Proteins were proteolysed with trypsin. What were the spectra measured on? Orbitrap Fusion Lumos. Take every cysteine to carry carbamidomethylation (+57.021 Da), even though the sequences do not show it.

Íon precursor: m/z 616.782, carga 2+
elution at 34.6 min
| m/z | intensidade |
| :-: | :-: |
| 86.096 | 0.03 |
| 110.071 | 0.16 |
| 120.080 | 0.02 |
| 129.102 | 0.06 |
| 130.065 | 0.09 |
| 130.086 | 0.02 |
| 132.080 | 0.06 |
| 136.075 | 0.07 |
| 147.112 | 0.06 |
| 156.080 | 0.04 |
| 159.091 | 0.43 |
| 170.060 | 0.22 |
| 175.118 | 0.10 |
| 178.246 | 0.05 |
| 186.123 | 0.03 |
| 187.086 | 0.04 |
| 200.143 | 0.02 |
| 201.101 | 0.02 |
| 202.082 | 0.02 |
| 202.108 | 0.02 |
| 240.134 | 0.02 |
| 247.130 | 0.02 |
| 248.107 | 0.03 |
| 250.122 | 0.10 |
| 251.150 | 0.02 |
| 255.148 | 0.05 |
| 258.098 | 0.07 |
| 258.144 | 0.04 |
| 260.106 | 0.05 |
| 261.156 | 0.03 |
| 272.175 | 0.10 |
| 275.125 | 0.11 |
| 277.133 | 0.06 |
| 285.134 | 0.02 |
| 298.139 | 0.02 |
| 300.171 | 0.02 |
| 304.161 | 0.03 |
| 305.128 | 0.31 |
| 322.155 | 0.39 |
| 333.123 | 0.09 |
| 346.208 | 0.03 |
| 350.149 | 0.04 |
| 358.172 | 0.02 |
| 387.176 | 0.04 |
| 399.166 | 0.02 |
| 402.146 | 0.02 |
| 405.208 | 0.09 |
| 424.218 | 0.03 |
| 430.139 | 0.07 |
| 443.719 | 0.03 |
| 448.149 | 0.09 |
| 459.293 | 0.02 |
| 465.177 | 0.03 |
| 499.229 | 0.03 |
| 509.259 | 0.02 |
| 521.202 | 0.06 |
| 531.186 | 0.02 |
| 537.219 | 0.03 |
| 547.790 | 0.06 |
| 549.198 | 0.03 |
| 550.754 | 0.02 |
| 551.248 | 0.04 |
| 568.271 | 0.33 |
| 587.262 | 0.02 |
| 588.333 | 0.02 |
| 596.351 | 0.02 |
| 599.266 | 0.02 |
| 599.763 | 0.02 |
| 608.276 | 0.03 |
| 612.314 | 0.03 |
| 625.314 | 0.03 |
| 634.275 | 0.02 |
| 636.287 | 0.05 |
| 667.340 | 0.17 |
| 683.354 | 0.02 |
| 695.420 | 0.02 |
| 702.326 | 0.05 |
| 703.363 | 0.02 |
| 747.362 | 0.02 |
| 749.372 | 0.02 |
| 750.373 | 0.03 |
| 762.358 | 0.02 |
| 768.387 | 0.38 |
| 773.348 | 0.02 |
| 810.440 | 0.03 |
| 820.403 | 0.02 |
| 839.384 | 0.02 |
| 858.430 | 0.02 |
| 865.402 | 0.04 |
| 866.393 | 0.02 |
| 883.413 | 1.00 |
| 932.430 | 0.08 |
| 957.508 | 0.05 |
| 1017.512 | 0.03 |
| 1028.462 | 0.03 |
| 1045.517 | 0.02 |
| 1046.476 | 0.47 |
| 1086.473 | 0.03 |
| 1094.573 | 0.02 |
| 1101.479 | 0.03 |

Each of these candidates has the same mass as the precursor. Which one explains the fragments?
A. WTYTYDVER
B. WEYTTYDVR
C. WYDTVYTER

C, i.e. WYDTVYTER. The counts of b and y ions that match are 3 for A, 2 for B and 10 for C.

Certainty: 99%
Ions assigned: 883.413 [y7], 1046.476 [y8], 159.091 [immonium W], 322.155 [a2], 768.387 [y6], 568.271 [y4], 667.340 [y5], 175.118 [y1], 405.208 [y3], 136.075 [immonium Y], 865.402 [y7-H2O], 350.149 [b2], 551.248 [y4-NH3], 465.177 [b3], 304.161 [y2], 1028.462 [y8-H2O], 750.373 [y6-H2O], 866.393 [y7-NH3]
Likely also present: WLNDDNEVVK [z=2] - 147.112 [y1], 300.171 [b2], 588.333 [y5], 703.363 [y6], 932.430 [y8], 1045.517 [y9]